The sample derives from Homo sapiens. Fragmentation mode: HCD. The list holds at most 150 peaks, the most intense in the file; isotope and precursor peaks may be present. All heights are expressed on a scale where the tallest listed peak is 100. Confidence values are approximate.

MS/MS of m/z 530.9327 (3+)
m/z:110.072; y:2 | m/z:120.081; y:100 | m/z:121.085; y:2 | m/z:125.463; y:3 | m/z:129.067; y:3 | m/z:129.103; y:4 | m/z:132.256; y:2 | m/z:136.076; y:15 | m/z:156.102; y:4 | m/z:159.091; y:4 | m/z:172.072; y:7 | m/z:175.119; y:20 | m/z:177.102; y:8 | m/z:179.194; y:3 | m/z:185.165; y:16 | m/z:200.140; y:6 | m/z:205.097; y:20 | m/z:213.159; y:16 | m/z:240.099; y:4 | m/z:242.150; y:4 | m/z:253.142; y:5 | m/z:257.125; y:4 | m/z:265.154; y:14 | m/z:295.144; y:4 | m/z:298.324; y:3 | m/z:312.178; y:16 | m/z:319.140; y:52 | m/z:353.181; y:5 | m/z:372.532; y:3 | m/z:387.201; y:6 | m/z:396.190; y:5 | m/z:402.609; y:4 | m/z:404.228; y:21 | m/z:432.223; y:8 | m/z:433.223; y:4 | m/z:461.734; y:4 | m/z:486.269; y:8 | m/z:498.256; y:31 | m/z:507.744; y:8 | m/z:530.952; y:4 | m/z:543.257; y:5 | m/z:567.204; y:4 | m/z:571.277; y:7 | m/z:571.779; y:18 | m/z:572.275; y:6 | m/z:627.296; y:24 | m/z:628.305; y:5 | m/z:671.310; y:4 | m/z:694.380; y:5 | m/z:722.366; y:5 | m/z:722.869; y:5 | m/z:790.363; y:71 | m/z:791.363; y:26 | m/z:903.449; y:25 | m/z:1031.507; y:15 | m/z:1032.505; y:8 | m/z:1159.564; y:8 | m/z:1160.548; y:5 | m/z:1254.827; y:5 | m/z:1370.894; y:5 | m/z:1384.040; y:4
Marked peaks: y1 at 175.119; y2 at 312.178; y3 at 498.256; y4 at 627.296; y5 at 790.363; y6 at 903.449; y7 at 1031.507; y8 at 1159.564; y11++ at 722.366; b2 at 205.097; b3 at 319.140; b4 at 432.223; y7-NH3++ at 507.744; y8-H2O++ at 571.277; y8-NH3++ at 571.779; b5-NH3 at 543.257; b6-NH3 at 671.310; a2 at 177.102; a4 at 404.228; internal GN at 172.072; internal IQ at 242.150; internal QQ at 257.125; imm. H at 110.072; imm. F at 120.081; imm. Y at 136.076; imm. W at 159.091; imm. F M+1 at 121.085; b4 M+1 at 433.223; y8-NH3++ M+1 at 572.275; y4 M+1 at 628.305; y11++ M+1 at 722.869; y5 M+1 at 791.363; y7 M+1 at 1032.505
Candidate: FGNIQQIYEWHR, very strong
Modifications: none; Monoisotopic mass: 1589.7739 Da; Precursor error: +1.5 ppm; Source protein: Rho guanine nucleotide exchange factor 25 (ARHGEF25, Q86VW2)